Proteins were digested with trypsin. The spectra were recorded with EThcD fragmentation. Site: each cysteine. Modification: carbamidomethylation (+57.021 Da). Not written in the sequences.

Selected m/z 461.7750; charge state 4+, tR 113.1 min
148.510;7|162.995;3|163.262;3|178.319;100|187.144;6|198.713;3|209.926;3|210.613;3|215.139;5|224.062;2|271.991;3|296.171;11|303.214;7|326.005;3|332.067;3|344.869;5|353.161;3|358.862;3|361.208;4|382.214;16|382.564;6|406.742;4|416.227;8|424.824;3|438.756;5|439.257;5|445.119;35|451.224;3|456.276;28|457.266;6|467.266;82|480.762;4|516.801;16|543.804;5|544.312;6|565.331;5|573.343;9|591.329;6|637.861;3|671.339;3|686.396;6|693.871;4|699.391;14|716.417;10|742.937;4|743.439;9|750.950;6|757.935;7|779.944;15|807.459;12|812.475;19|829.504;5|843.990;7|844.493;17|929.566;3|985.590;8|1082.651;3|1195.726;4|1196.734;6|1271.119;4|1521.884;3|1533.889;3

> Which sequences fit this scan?
1) TLELLELVGIPEPHKR: probable

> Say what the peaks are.
303.214 is y2, 382.214 is y6^2+, 438.756 is y7^2+, 467.266 is y8^2+, 516.801 is y9^2+, 344.869 is y9^3+, 573.343 is y10^2+, 382.564 is y10^3+, 637.861 is y11^2+, 750.950 is y13^2+, 565.331 is z10^2+, 686.396 is z12^2+, 742.937 is z13^2+, 807.459 is z14^2+, 215.139 is b2, 457.266 is b4, 699.391 is b6, 812.475 is b7, 361.208 is c3, 716.417 is c6, 829.504 is c7, 985.590 is c9, 1195.726 is c11, 779.944 is c14^2+, 843.990 is c15^2+, 439.257 is b4-H2O, 187.144 is a2, 1196.734 is c11 M+1

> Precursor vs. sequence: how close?
Calc. m/z 461.7715, error +7.7 ppm.

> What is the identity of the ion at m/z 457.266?
You are looking at b4 at m/z 457.266, which corresponds to the first 4 residues (TLEL), charge 1+.